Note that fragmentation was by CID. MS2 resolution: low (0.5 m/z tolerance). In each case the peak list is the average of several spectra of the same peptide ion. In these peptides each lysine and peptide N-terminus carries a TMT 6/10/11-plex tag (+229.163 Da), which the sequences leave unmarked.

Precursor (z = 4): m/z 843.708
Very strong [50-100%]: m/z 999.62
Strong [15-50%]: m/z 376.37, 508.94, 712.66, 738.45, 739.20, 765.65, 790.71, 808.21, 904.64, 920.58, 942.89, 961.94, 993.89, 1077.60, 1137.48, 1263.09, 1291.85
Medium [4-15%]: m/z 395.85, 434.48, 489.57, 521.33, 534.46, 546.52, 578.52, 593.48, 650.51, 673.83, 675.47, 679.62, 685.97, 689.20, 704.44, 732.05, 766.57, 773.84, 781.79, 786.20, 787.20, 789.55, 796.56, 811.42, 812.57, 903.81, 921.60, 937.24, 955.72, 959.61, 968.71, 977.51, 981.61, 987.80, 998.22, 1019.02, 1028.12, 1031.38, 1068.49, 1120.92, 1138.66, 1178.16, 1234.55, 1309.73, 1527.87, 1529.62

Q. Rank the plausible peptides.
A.
1. DNSLKPADYEGGTFTVSNLGGPFGIK 99%

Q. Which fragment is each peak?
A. [(376.37, "y1"), (395.85, "y5^2"), (489.57, "y2"), (508.94, "b5^2"), (546.52, "y3"), (650.51, "b8^2"), (675.47, "y4-H2O"), (732.05, "b9^2"), (790.71, "y5"), (796.56, "b10^2"), (904.64, "y7"), (942.89, "y23^3"), (955.72, "y17^2"), (968.71, "b14-H2O^2"), (977.51, "b14^2"), (999.62, "y8-H2O or b5-NH3"), (1019.02, "b15-H2O^2"), (1028.12, "b15^2 or y18-H2O^2"), (1077.60, "b16^2"), (1178.16, "b18^2"), (1234.55, "b19^2"), (1263.09, "b20^2"), (1291.85, "b21^2")]

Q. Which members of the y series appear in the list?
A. y1, y2, y3, y5, y7, y17 and y23.

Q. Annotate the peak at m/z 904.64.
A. m/z 904.64 is due to y7, that is, the last 7 residues (GGPFGIK), charge 1+.

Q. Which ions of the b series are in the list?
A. b5, b8, b9, b10, b14, b16, b18, b19, b20 and b21.